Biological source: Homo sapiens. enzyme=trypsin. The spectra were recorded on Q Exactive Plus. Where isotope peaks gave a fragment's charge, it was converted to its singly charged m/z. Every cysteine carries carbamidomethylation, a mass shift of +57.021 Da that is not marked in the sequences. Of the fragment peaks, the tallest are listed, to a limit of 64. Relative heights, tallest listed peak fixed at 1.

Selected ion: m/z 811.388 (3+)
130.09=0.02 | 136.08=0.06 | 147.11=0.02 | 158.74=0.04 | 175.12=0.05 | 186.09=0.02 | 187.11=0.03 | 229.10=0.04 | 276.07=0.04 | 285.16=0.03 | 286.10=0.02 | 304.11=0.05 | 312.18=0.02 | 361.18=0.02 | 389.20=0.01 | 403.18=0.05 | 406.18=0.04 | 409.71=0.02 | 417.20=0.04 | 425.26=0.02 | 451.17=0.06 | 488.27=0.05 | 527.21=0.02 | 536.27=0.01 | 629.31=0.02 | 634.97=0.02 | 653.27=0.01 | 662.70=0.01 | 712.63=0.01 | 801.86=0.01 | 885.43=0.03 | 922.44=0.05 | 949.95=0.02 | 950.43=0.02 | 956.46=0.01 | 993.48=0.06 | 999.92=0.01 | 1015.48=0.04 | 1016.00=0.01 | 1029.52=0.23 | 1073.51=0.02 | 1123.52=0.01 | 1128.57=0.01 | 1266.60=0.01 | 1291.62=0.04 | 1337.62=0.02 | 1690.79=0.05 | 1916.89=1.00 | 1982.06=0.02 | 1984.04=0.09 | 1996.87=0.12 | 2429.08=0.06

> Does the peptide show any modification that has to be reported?
No, there is none to report.

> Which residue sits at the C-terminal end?
Arginine, i.e. R.

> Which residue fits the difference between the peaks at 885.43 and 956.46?
Gap: 71.03 | Match: alanine (A) | Residue mass: 71.04

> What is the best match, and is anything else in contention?
1) VSTDLPEGQDVYTAACNSVIHR | secure

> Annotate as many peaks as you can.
{"imm Y": 136.08, "y1": 175.12, "internal GQ": 186.09, "b2": 187.11, "internal STD-H2O": 286.10, "internal STD": 304.11, "y2": 312.18, "b4": 403.18, "internal STDL": 417.20, "y3": 425.26, "internal PEGQD": 527.21, "y7": 885.43, "y17-H2O++": 949.95, "y17-NH3++": 950.43, "y8": 956.46, "y18++": 1015.48, "y20++": 1123.52, "y10": 1128.57, "y11": 1291.62, "y15": 1690.79, "y17": 1916.89}

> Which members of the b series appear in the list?
b2 and b4.

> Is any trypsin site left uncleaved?
Count: 0.

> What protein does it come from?
Probable E3 ubiquitin-protein ligase HERC1 (HERC1, Q15751), residues 1427 to 1448.

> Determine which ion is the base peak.
Ion y17 is the peak at m/z 1916.89: the last 17 residues (PEGQDVYTAACNSVIHR), charge 1+.